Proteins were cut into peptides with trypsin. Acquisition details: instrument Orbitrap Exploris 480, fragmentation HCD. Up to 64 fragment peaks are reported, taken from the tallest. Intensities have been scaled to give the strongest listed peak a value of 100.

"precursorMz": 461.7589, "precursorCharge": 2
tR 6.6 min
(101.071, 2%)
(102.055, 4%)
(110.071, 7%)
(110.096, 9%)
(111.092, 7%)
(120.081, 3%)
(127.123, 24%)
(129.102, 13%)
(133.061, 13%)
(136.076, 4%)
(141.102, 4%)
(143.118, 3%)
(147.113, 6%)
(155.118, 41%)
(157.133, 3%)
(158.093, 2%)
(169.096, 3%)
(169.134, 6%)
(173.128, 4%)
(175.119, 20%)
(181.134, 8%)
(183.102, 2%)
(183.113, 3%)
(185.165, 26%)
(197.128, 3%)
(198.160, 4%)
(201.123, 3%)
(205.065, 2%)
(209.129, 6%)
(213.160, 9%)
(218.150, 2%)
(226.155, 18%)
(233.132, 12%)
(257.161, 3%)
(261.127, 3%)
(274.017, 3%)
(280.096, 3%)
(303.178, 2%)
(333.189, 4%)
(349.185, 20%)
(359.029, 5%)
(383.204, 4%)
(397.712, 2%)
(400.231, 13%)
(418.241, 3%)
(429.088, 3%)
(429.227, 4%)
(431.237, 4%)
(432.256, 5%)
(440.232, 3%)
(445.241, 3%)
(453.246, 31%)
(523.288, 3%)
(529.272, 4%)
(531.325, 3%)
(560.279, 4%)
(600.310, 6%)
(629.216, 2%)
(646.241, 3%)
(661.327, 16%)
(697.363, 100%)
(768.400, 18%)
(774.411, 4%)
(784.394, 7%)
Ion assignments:
m/z 697.363: y(6)
m/z 155.118: b(1)
m/z 453.246: p-NH3²⁺
m/z 127.123: a(1)
m/z 175.119: y(1)
m/z 349.185: y(6)²⁺
m/z 226.155: b(2)
m/z 768.400: y(7)
m/z 400.231: y(3)
m/z 600.310: y(5)
m/z 209.129: b(2)-NH3
m/z 198.160: a(2)
m/z 102.055: imm. E
m/z 383.204: y(3)-NH3
m/z 141.102: AP-CO internal
m/z 529.272: y(4)
m/z 169.096: AP internal
m/z 523.288: b(5)
m/z 101.071: imm. Q
m/z 158.093: y(1)-NH3
m/z 303.178: y(2)
What it could be:
* [Delta:H(2)C(2)]-KAPAEPQR (probable, 85%)
Precursor error: +0.0 ppm
Intensity explained: 58%
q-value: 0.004
Measured neutral mass: 921.503 Da